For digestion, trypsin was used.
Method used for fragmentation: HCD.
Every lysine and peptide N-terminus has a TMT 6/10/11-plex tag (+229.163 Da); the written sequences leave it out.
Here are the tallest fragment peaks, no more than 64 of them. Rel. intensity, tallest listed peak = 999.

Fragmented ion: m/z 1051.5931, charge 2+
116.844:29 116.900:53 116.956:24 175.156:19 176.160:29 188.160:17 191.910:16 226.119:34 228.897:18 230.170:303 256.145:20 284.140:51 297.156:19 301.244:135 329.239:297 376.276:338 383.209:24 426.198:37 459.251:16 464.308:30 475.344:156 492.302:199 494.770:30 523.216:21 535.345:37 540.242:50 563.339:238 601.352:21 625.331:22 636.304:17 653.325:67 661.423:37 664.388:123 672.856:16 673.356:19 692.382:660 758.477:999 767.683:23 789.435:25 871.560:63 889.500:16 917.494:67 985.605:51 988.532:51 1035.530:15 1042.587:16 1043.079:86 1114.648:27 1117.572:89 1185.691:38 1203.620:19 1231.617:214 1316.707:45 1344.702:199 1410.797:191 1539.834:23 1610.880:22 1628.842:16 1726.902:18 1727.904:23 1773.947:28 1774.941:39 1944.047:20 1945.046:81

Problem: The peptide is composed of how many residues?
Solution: A total of 14 residues.

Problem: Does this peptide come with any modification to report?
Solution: Modified: yes (deamidation on Q8).

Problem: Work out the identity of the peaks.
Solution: y1 = 376.276 | y2 = 475.344 | y3 = 661.423 | y4 = 758.477 | y5 = 871.560 | y6 = 985.605 | y7 = 1114.648 | y8 = 1185.691 | y10 = 1410.797 | y11 = 1539.834 | y12 = 1610.880 | y13 = 1773.947 | b1 = 329.239 | b2 = 492.302 | b3 = 563.339 | b4 = 692.382 | b5 = 789.435 | b6 = 917.494 | b7 = 988.532 | b8 = 1117.572 | b9 = 1231.617 | b10 = 1344.702 | b13 = 1726.902 | a1 = 301.244 | a2 = 464.308 | a3 = 535.345 | a4 = 664.388 | a6 = 889.500 | a9 = 1203.620 | a10 = 1316.707 | precursor-18(2+) = 1042.587 | precursor-17(2+) = 1043.079 | internal-PQ = 226.119 | internal-PW-28 = 256.145 | internal-PW = 284.140 | internal-PQA = 297.156 | internal-PWV = 383.209 | internal-AEPQ = 426.198 | internal-PQAQ[Deamidated]N = 540.242 | internal-PQAQ[Deamidated]NI = 653.325 | intact tag = 230.170 | b13+i = 1727.904 | y13+i = 1774.941

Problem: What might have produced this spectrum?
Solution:
1) VYAEPQAQ[Deamidated]NIPWVK | 99%

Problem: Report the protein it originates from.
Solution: Glyceraldehyde-3-phosphate dehydrogenase (gap, A0A0E3CRJ7), residues 78 to 91.

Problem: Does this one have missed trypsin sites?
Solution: There are none.

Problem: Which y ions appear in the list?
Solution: y1, y2, y3, y4, y5, y6, y7, y8, y10, y11, y12 and y13.